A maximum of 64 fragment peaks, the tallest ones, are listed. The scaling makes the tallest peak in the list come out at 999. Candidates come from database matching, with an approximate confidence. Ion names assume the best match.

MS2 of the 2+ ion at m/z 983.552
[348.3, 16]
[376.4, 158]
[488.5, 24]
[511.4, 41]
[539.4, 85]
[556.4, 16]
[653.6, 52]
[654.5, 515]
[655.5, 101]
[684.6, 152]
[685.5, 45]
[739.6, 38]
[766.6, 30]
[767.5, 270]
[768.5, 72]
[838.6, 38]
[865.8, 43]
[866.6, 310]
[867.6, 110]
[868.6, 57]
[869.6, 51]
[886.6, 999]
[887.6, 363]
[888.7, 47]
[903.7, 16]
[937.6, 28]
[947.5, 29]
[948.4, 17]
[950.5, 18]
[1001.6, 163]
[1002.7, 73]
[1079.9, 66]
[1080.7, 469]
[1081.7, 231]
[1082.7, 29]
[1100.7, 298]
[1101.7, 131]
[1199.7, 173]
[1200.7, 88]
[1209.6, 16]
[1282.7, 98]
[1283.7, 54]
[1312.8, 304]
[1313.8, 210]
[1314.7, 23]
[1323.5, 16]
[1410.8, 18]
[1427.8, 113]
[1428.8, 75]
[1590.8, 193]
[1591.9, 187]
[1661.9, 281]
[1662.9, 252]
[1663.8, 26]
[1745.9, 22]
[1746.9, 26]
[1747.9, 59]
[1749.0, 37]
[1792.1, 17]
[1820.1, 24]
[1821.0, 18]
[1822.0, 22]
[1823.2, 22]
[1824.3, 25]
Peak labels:
mz,ion
886.6,y7
654.5,b3
1080.7,b7
887.6,y7+i
866.6,b5
1312.8,y11
1100.7,y9
767.5,b4
1081.7,b7+i
1313.8,y11+i
1590.8,y13
1591.9,y13+i
1199.7,y10
1001.6,y8
376.4,b1
684.6,y6
1101.7,y9+i
1427.8,y12
867.6,b5+i
655.5,b3+i
1282.7,b8
1200.7,y10+i
539.4,b2
1428.8,y12+i
1002.7,y8+i
768.5,b4+i
1283.7,b8+i
685.5,y6+i
511.4,a2
739.6,a4
838.6,a5
947.5,b6-H2O
937.6,a6
488.5,y4
1410.8,y12-NH3
948.4,b6-H2O+i
1792.1,b13
348.3,a1
Best candidate: (+304.21)-AYDLVVDW(+15.99)PVTLVR
How sure: probable
Theoretical neutral mass: 1965.0878 Da
Intensity explained: 83%
Cleavages seen: 10 of 13
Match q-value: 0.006
Protein: NADH dehydrogenase [ubiquinone] 1 beta subcomplex subunit 10 (Ndufb10, A6HCX0)
Residues: 36-49
Residues the ladder does not order: P9-V10, T11-V13

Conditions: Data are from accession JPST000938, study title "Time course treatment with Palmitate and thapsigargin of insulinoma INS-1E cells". Source species: Rattus rattus. Recorded for this sample: material: INS-1E insulinoma cells; strain: INS-1E. The sample was digested using trypsin. The instrument was LTQ Orbitrap Velos, and the fragmentation method was CID. Fragments were measured at unit resolution, so match them within 0.5 m/z.